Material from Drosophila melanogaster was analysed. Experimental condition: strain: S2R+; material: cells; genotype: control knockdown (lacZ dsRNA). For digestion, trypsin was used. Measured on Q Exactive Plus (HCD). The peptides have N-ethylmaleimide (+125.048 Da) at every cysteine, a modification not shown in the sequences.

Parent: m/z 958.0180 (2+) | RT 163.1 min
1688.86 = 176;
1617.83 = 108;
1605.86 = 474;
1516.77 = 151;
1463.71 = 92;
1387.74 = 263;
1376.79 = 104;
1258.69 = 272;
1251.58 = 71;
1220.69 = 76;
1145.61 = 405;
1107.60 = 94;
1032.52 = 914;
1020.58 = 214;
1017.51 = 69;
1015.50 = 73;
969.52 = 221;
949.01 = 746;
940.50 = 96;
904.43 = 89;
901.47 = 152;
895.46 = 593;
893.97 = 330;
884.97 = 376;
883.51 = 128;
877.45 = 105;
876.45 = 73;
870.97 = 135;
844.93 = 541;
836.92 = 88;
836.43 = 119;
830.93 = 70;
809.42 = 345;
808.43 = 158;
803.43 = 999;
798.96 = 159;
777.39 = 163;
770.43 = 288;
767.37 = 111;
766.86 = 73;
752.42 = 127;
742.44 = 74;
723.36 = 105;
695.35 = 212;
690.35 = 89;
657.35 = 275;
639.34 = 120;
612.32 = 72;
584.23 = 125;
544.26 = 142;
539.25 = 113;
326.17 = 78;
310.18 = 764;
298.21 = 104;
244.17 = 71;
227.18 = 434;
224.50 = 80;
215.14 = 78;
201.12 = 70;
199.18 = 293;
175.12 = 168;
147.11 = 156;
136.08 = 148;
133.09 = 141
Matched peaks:
immonium Y	136.08
y1	147.11
a2	199.18
int SL	201.12
b2	227.18
b3	298.21
y2	310.18
y4	539.25
b6-H2O	639.34
b6	657.35
y5	695.35
a7	742.44
b7-H2O	752.42
b7	770.43
b14++	803.43
y6	808.43
y13++	809.42
y14++	844.93
b15-NH3++	876.45
y7-H2O	877.45
b8	883.51
b15++	884.97
y7	895.46
y15++	901.47
p-H2O++	949.01
y8-NH3	1015.50
b9	1020.58
y8	1032.52
b10	1107.60
y9	1145.61
b11	1220.69
y10	1258.69
b12	1376.79
y11	1387.74
y12	1516.77
b14	1605.86
y13	1617.83
y14	1688.86
Sequences that fit:
- LLATEELLHSLRNDYK | 99%
Modified residues: none
Elemental formula: C85H139N23O27
Share of listed intensity explained: 78%
Backbone bonds with an ion: 14 of 15
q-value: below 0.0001
From protein: Golgin-245 (Golgin245, Q9W1R3)
Organism: Drosophila melanogaster
Order not fixed by the main ion series: N13-D14